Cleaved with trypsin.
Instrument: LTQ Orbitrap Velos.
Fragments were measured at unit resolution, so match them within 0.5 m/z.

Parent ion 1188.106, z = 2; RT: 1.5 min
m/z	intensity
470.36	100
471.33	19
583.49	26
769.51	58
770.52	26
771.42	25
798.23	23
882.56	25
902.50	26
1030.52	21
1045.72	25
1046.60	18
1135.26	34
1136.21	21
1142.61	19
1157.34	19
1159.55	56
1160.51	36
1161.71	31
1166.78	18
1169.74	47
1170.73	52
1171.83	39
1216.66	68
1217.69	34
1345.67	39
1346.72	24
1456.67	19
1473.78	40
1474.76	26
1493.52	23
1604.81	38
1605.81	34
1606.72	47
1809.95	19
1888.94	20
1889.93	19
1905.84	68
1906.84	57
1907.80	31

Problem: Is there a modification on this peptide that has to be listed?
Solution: Negative.

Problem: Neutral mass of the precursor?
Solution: The value is 2374.197 Da, the product of (m/z − 1.00728) and 2.

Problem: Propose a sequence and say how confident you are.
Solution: {"AQQAMQLMQEGNYIDALPLLK": 0.99}

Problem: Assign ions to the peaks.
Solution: 470.36 -> y4, 1905.84 -> b17, 1216.66 -> y11, 769.51 -> y7, 1906.84 -> b17 13C, 1159.55 -> b10 or y10, 1606.72 -> b14, 1473.78 -> y13, 1345.67 -> y12, 1604.81 -> y14, 1217.69 -> y11 13C, 1605.81 -> y14 13C, 583.49 -> y5, 770.52 -> y7 13C, 902.50 -> b8, 1474.76 -> y13 13C, 771.42 -> b7, 1045.72 -> y9, 882.56 -> y8, 1346.72 -> y12 13C, 1030.52 -> b9, 1888.94 -> b17-NH3, 1889.93 -> b17-NH3 13C, 471.33 -> y4 13C, 1142.61 -> b10-NH3 or y10-NH3, 1046.60 -> y9 13C

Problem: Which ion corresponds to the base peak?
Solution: m/z 470.36 corresponds to y4, i.e. the last 4 residues (PLLK), charge 1+.